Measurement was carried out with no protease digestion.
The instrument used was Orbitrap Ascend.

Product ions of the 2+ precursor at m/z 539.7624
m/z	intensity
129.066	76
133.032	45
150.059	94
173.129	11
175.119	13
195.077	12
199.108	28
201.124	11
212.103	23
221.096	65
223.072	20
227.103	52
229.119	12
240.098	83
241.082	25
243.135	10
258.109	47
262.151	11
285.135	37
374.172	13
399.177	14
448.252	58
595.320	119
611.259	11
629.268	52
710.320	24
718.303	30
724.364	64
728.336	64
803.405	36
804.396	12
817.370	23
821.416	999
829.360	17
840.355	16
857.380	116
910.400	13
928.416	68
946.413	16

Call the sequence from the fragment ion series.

Precursor at m/z 539.7624 and 2+, hence neutral mass 1077.510 Da.

y ladder from the C-terminus, baseline water + proton = 19.018:
y1 175.119: +156.101 = R
y2 262.151: +87.032 = S
y4 448.252: +186.101 = maybe S + V; order not shown
y5 595.320: +147.068 = F
y6 724.364: +129.044 = E
y7 821.416: +97.052 = P
Taking the last y ion from MH+ leaves 257.10 = maybe A + W, or E + Q; order not shown

Stepping through the b ions from the N-terminus, beginning from a proton (1.007):
b2 258.109: +257.102 = maybe A + W, or E + Q; order not shown
b? 718.303: +460.194 = a gap (residues unknown)
b? 817.370: +99.067 = V
Interval from the last b ion to the full peptide (MH+ less H2O): 243.14 = maybe D + K, or R + S; order not shown

Between the cleavages of b 718.303 and y 448.252, by the precursor mass: 87.03 = S

That gives <gap 257.102>PEFSVSR; these steps do not settle the rest.

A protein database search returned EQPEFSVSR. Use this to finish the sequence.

- EQ: calculated 257.101, observed 257.102
The peptide's calculated mass is 1077.509 Da.

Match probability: 99%
Fragment ions: 175.119 (y1), 262.151 (y2), 448.252 (y4), 595.320 (y5), 724.364 (y6), 821.416 (y7), 258.109 (b2), 718.303 (b6), 817.370 (b7), 803.405 (y7-18), 804.396 (y7-17), 240.098 (b2-18), 241.082 (b2-17), 199.108 (internal-PE-28), 227.103 (internal-PE), 374.172 (internal-PEF)
Apparently also in the isolation window: FHNTEVEAM (2+), giving 150.059 (y1), 221.096 (y2), 285.135 (b2), 399.177 (b3), 629.268 (b5), 728.336 (b6), 857.380 (b7), 928.416 (b8)